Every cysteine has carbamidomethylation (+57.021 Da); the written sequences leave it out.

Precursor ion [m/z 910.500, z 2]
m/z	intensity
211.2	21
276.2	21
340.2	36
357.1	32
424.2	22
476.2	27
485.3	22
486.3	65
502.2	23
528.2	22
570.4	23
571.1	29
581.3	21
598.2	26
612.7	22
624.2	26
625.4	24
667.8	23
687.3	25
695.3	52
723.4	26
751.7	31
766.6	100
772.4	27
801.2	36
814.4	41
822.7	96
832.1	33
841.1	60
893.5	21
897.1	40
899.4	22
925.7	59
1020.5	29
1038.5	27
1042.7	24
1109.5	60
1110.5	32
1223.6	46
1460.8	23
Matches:
1) KLNELLAEHTGQPLEK: 90%
Calculated mass: 1818.9840 Da
Explained intensity: 28%
Backbone bonds with an ion: 7 of 15
Protein: ATP-dependent Clp protease proteolytic subunit (clpP, Q118P5)
Location: 174-189
Observed mass: 1818.985 Da
Annotation: 276.2 -> y2 | 486.3 -> y4 | 772.4 -> y7 | 1038.5 -> y9 | 1109.5 -> y10 | 485.3 -> b4 | 598.2 -> b5 | 667.8 -> b12^2 | 1020.5 -> y9-H2O | 581.3 -> b5-NH3 | 893.5 -> b8-H2O | 570.4 -> a5 | 1110.5 -> y10+i

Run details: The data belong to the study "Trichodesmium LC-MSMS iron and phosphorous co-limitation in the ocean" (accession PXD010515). The sample derives from Trichodesmium erythraeum IMS101. Sample conditions: strain: IMS101. The sample was digested using trypsin. Recorded on Orbitrap Fusion. Fragment tolerance: 0.5 m/z.